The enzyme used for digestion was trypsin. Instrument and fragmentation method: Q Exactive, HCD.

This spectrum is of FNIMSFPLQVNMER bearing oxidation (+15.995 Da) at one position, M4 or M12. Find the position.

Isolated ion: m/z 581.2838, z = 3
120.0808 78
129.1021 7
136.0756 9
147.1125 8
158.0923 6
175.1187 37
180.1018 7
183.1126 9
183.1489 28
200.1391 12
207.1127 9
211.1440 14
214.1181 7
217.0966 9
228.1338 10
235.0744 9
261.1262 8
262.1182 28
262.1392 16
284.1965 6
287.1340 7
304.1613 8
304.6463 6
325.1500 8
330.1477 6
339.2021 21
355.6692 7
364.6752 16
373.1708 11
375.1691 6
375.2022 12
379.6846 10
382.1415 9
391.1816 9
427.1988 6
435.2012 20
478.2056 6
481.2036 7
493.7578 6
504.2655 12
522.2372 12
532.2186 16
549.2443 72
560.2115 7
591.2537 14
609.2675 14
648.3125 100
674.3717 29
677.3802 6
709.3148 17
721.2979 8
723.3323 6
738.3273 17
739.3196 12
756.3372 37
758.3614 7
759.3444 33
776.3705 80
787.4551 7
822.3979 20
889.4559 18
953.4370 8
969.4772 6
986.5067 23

Evidence: y_4 at 549.2443, y_5 at 648.3125 and y_6 at 776.3705. Fits M4. Does not fit M12. M4 is the modified position, so the peptide reads FNIM[Oxidation]SFPLQVNMER.

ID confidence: very strong, 99%
Assigned peaks:
175.12	y_1
304.16	y_2
435.20	y_3
549.24	y_4
648.31	y_5
776.37	y_6
889.46	y_7
986.51	y_8
493.76	y_8²⁺
262.12	b_2
375.20	b_3
522.24	b_4
609.27	b_5
756.34	b_6
158.09	y_1-NH3
287.13	y_2-NH3
532.22	y_4-NH3
758.36	y_6-H2O
759.34	y_6-NH3
379.68	y_6-H2O²⁺
969.48	y_8-NH3
591.25	b_5-H2O
738.33	b_6-H2O
183.15	int(PL-CO)
200.14	int(NI-CO)
211.14	int(PL)
214.12	int(VN)
228.13	int(NI)
235.07	int(M[Oxidation]S)
261.13	int(IM[Oxidation])
339.20	int(PLQ)
375.17	int(NIM[Oxidation])
382.14	int(M[Oxidation]SF)
120.08	immonium F
Further peaks fit a co-eluting peptide: VDEHVELMIGLIEDK, charge 3, m/z 580.63; its peaks: y_1 147.11, y_2 262.14, y_3 391.18, b_4 481.20, y_4 504.27, y_6 674.37, b_6 709.31, y_7 787.46, b_7 822.40, b_8 953.44